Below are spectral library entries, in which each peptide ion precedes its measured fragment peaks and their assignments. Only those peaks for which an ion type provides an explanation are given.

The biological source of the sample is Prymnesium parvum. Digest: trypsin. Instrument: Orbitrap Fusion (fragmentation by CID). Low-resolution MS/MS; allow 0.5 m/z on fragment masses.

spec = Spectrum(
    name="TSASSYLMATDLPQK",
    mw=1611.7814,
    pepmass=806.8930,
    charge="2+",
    mass_to_charge=[372.2, 373.3, 485.4, 486.3, 579.2, 597.4, 600.4, 683.4, 701.4, 702.3, 710.4, 772.5, 773.4, 797.9, 823.4, 841.4, 894.4, 895.3, 903.5, 904.4, 912.5, 913.5, 995.5, 1013.7, 1016.6, 1017.5, 1128.5, 1129.5, 1179.6, 1223.6, 1224.5, 1241.6, 1242.6, 1266.6, 1267.7],
    abundance=[100, 10, 51, 7, 8, 9, 25, 8, 48, 18, 16, 59, 12, 46, 13, 13, 27, 8, 52, 16, 21, 10, 7, 7, 30, 16, 30, 13, 7, 34, 17, 66, 27, 13, 8],
    ann=["y3+", "y3+ isotope", "y4+", "y4+ isotope", "b6-H2O+", "b6+", "y5+", "y6-H2O+", "y6+", "y6+ isotope", "b7+", "y7+", "y7+ isotope", "precursor-H2O++", "b8-H2O+", "b8+", "b9-H2O+", "b9-H2O+ isotope", "y8+", "y8+ isotope", "b9+", "b9+ isotope", "b10-H2O+", "b10+", "y9+", "y9+ isotope", "b11+", "b11+ isotope", "y10+", "b12-H2O+", "b12-H2O+ isotope", "b12+", "b12+ isotope", "y11+", "y11+ isotope"]
)
Probability: 0.99

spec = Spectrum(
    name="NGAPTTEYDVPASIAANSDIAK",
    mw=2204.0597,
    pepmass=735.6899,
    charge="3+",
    mass_to_charge=[243.1, 446.3, 533.4, 570.3, 579.3, 608.9, 630.3, 643.3, 647.4, 648.3, 652.2, 671.4, 699.8, 700.4, 708.8, 718.4, 719.3, 744.4, 768.0, 772.4, 780.1, 789.4, 790.3, 806.4, 880.4, 902.6, 949.5, 973.0, 982.0, 989.5, 994.4, 1030.0, 1048.5, 1049.5, 1157.6, 1216.6, 1285.6, 1286.5, 1303.5],
    abundance=[13, 15, 14, 5, 45, 7, 9, 9, 41, 7, 7, 7, 55, 21, 5, 82, 6, 17, 7, 9, 20, 91, 18, 6, 12, 10, 6, 12, 51, 7, 11, 6, 100, 19, 14, 8, 24, 7, 9],
    ann=["b3+", "y4+", "y5+", "y12-H2O++", "y12++", "b12++", "y6-NH3+", "a7+ or b13-H2O++", "y6+", "y6+ isotope", "b13++", "b7+", "b14-H2O++", "y7-H2O+", "b14++", "y7+", "y7+ isotope", "b15++", "y15++", "y8-NH3+", "b16++", "y8+", "y8+ isotope", "a8+", "b18++", "y9+", "b9+", "y19-H2O++", "y19++", "y10+", "b20++", "b21++", "b10+", "b10+ isotope", "y12+", "b12+", "b13-H2O+", "b13-H2O+ isotope", "b13+"]
)
Probability: 0.99

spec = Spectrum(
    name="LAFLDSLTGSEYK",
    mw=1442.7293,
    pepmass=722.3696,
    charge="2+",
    mass_to_charge=[332.3, 417.3, 583.4, 630.3, 684.3, 713.4, 760.4, 797.4, 798.4, 861.3, 884.4, 999.5, 1112.5, 1259.5, 1297.6],
    abundance=[34, 22, 69, 31, 78, 65, 34, 73, 41, 20, 39, 100, 36, 50, 25],
    ann=["b3+", "a4+", "y5+", "y11++", "y6+", "precursor-H2O++", "b7+", "y7+", "y7+ isotope", "b8+", "y8+", "y9+", "y10+", "y11+", "b12+"]
)
Probability: 0.99

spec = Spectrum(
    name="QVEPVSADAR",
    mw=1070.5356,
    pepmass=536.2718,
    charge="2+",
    mass_to_charge=[175.1, 200.2, 211.1, 246.1, 340.1, 357.2, 358.1, 361.2, 362.2, 432.3, 437.2, 501.3, 519.3, 527.3, 623.4, 715.4, 808.4, 844.5],
    abundance=[2, 3, 4, 11, 4, 7, 19, 10, 2, 9, 3, 4, 29, 100, 4, 20, 4, 13],
    ann=["y1+", "a2+", "b2-NH3+", "y2+", "b3-NH3+", "b3+", "y7++", "y3+", "y3+ isotope", "y4+", "b4-NH3+", "y5-H2O+", "y5+", "precursor-H2O++", "b6-NH3+", "y7+", "b8-H2O+", "y8+"]
)
Probability: 0.99

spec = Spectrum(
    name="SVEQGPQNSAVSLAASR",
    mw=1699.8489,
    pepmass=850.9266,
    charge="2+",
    mass_to_charge=[404.1, 604.4, 629.6, 685.4, 703.4, 774.4, 840.4, 841.9, 975.5, 1200.7, 1201.6, 1257.7, 1280.6, 1297.7, 1368.6],
    abundance=[85, 100, 16, 28, 49, 17, 19, 48, 32, 59, 37, 53, 42, 31, 17],
    ann=["y4+", "y6+", "y13++", "y7-H2O+", "y7+", "y8+", "b8+", "precursor-H2O++", "y10+", "y12+", "y12+ isotope", "y13+", "b13-NH3+", "b13+", "b14+"]
)
Probability: 0.99

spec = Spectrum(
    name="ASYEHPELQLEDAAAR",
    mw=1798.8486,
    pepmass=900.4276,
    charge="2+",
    mass_to_charge=[388.2, 560.2, 570.3, 571.3, 588.2, 589.3, 614.3, 666.3, 685.2, 745.4, 746.4, 786.4, 814.4, 815.5, 821.4, 891.4, 927.5, 986.5, 1115.5, 1116.6, 1140.6, 1212.6, 1213.6, 1412.6, 1413.6],
    abundance=[5, 14, 8, 3, 25, 6, 3, 9, 3, 7, 3, 4, 8, 5, 7, 9, 5, 8, 7, 5, 3, 100, 33, 15, 6],
    ann=["y4+", "a5+", "b5-H2O+", "b5-H2O+ isotope", "b5+", "b5+ isotope", "y6-H2O+", "y12-H2O++", "b6+", "y7+", "y7+ isotope", "a7+", "b7+", "b7+ isotope", "y14++", "precursor-H2O++", "b8+", "y9+", "y10+", "y10+ isotope", "a10+", "y11+", "y11+ isotope", "b12+", "b12+ isotope"]
)
Probability: 0.99